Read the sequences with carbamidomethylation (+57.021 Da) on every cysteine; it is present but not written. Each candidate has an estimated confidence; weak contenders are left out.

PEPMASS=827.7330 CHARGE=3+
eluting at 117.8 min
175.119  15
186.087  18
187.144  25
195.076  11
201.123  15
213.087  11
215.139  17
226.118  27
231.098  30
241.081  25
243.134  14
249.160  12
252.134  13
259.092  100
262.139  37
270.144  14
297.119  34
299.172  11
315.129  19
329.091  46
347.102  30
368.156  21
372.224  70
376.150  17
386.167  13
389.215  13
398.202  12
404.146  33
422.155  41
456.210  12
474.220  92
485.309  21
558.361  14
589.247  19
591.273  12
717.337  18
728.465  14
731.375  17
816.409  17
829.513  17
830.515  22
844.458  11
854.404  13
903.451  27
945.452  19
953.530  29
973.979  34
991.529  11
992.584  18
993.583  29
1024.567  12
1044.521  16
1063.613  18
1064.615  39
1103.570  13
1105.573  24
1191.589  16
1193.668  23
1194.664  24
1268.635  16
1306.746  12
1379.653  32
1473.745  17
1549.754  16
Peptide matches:
  EEYLPATQGLGMFVEVKDPDDK [near certain]
PTMs: none
Monoisotopic mass: 2480.1781 Da
Precursor mass error: -0.4 ppm
Matched intensity: 41%
Bond coverage: 13 of 21
Species: Dicentrarchus labrax
Measured neutral mass: 2480.177 Da
Order not fixed by the main ion series: P5-Q8, G9-L10, G11-M12, P19-D20, D21-K22
Annotated peaks: 262.14 [y2 +DK]; 474.22 [y4 +PD]; 589.25 [y5 +D]; 717.34 [y6 +K]; 816.41 [y7 +V]; 945.45 [y8 +E]; 1044.52 [y9 +V]; 1191.59 [y10 +F]; 1379.65 [y12 +GM]; 1549.75 [y14 +GL]; 973.98 [y18^2]; 259.09 [b2 +EE]; 422.16 [b3 +Y]; 456.21 [y4-H2O]; 241.08 [b2-H2O]; 404.15 [b3-H2O]; 231.10 [a2]; 252.13 [internal-PAT-H2O]; 270.14 [internal-PAT]; 299.17 [internal-QGL]; 398.20 [internal-PATQ]

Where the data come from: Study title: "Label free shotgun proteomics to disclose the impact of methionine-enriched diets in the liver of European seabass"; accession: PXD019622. The sample analysed here came from Dicentrarchus labrax. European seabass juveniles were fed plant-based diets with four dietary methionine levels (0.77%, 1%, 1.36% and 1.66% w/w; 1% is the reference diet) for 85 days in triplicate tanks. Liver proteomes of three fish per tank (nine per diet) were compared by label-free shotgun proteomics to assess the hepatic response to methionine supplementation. Sample conditions: material: liver; time: 85 days of feeding. The digestion used trypsin. Spectrometer: Q Exactive.